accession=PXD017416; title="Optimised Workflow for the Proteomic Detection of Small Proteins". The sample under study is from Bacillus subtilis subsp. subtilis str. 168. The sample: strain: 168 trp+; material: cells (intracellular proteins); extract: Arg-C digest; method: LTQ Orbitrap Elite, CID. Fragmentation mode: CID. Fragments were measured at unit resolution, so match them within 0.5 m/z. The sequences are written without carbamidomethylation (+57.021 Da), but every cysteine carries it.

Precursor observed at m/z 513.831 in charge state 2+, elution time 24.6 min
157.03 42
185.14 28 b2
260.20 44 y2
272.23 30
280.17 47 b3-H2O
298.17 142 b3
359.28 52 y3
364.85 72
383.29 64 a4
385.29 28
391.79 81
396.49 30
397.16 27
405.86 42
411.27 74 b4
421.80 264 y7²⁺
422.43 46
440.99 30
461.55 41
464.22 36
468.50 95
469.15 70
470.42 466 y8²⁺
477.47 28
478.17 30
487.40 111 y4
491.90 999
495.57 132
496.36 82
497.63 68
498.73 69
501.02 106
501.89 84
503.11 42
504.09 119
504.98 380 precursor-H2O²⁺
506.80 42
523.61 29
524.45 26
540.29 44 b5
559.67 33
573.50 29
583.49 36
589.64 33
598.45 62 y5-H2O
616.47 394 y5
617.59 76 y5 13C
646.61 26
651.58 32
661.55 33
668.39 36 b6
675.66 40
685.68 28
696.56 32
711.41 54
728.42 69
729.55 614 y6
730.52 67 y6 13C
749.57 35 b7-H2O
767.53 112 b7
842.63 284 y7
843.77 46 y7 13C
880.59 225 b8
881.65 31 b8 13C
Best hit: SPIIEKVLK
Certainty: 99%
Formula: C48H87N11O13
Calculated mass: 1025.6485 Da
Taxon: Bacillus subtilis